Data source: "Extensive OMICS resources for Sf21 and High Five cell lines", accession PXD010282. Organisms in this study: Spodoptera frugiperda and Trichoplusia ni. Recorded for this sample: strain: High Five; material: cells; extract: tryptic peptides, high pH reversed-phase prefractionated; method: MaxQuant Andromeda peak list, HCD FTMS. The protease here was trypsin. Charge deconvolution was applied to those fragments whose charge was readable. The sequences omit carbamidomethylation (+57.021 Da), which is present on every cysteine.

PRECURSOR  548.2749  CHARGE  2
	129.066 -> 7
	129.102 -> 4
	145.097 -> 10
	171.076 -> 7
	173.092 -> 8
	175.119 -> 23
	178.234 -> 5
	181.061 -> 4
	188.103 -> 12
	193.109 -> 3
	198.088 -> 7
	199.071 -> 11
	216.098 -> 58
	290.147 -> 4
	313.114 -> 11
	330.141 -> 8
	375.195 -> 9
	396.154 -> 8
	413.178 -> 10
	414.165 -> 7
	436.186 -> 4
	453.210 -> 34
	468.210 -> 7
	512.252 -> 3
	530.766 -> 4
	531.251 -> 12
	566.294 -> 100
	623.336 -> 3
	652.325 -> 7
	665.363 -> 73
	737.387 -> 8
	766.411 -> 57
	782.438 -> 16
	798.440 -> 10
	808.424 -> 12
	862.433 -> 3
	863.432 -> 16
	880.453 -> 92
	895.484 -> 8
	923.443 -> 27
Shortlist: {"TNNTVLYDR": "very strong"}
Mods: none
Share of listed intensity explained: 76%
Bond coverage: 7 of 8
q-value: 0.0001
Fragment annotation:
* 175.119 = y1
* 290.147 = y2
* 453.210 = y3
* 566.294 = y4
* 665.363 = y5
* 766.411 = y6
* 880.453 = y7
* 216.098 = b2
* 330.141 = b3
* 436.186 = y3-NH3
* 375.195 = y6-NH3++
* 863.432 = y7-NH3
* 198.088 = b2-H2O
* 199.071 = b2-NH3
* 313.114 = b3-NH3
* 413.178 = b4-H2O
* 414.165 = b4-NH3
* 512.252 = b5-H2O
* 188.103 = a2